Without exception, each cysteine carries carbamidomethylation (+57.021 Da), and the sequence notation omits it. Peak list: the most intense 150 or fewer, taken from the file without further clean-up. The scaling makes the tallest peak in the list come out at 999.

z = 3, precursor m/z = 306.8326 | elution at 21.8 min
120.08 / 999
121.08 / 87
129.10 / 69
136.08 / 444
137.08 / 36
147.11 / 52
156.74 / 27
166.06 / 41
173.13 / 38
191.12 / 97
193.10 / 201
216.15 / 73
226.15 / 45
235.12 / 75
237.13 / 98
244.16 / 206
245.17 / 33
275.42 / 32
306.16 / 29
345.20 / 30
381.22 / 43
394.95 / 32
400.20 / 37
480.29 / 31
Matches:
#1 AFGYVHPK (very high)
Mods: none
Share of listed intensity explained: 82%
From protein: Amino acid permease (PMI0843, B4ETB2)
Protein positions: 333-340
Neutral mass: 917.476 Da
Peak identities:
* 120.08 = imm(F)
* 121.08 = imm(F) 13C
* 129.10 = y1-H2O
* 136.08 = imm(Y)
* 137.08 = imm(Y) 13C
* 147.11 = y1
* 191.12 = y3++
* 226.15 = y2-H2O
* 235.12 = int HP
* 237.13 = int VH
* 244.16 = y2
* 245.17 = y2 13C
* 381.22 = y3
* 400.20 = int YVH
* 480.29 = y4

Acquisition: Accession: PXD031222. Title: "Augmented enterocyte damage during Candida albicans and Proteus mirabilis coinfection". The study covers Candida albicans and Proteus mirabilis HI4320. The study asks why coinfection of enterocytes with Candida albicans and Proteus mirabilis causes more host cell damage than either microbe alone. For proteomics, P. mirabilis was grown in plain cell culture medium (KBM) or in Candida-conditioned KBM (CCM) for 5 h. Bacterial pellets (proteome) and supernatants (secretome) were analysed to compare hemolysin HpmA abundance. Experimental condition: strain: HI4320; medium: KBM cell culture medium; treatment: none (unconditioned medium); time: 5 h. Enzymatic digestion was performed using trypsin. Analysis was carried out on Q Exactive HF.